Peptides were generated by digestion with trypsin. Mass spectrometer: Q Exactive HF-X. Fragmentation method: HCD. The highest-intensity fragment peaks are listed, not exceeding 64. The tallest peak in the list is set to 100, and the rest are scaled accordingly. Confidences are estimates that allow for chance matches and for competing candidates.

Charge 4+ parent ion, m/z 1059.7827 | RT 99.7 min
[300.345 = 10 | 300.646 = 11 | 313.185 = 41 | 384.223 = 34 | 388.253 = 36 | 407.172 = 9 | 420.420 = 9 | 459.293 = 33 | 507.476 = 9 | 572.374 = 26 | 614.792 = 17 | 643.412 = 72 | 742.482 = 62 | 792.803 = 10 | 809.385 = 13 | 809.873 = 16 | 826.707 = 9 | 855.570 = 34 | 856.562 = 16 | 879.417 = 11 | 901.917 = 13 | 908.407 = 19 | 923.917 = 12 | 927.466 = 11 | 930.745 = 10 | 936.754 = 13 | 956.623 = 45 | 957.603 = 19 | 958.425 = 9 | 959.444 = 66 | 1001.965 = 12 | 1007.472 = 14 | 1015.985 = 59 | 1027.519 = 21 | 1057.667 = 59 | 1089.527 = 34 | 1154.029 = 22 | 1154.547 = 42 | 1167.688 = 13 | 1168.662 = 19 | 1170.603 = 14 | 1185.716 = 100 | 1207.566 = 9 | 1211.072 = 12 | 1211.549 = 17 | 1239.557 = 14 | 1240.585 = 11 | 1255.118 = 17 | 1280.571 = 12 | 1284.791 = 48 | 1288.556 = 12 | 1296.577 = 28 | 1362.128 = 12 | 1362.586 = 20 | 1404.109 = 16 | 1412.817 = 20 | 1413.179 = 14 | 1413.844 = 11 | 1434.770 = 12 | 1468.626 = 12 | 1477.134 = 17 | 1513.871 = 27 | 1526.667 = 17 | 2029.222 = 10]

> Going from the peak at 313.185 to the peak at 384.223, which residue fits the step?
The spacing comes out at 71.038. That corresponds to alanine (A), residue mass 71.037.

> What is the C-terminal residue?
K, lysine.

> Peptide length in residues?
Length: 39 residues.

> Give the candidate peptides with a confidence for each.
AIQAYGM(+15.99)KPHDIFEANDLFENGNMTQVQTTLVALAGLAK
Chance of being right: 99%

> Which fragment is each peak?
b_3 at 313.185, b_4 at 384.223, y_4 at 388.253, y_5 at 459.293, y_6 at 572.374, b_11++ at 614.792, y_7 at 643.412, y_8 at 742.482, b_14++ at 809.385, b_22+++ at 826.707, y_9 at 855.570, b_16++ at 901.917, b_24+++ at 908.407, y_10 at 956.623, b_17++ at 959.444, b_18-NH3++ at 1007.472, b_18++ at 1015.985, y_11 at 1057.667, b_19++ at 1089.527, b_20++ at 1154.029, y_12-H2O at 1167.688, y_12 at 1185.716, b_21++ at 1211.072, b_11-NH3 at 1211.549, b_22++ at 1239.557, y_13 at 1284.791, b_23++ at 1296.577, b_24++ at 1362.128, b_25-NH3++ at 1404.109, y_15 at 1513.871

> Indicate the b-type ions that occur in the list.
b3, b4, b11, b14, b16, b17, b18, b19, b20, b21, b22, b23 and b24.

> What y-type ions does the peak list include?
y4, y5, y6, y7, y8, y9, y10, y11, y12, y13 and y15.

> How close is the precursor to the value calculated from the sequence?
The computed m/z is 1059.7831; the error is therefore -0.3 ppm.

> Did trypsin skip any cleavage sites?
None were missed.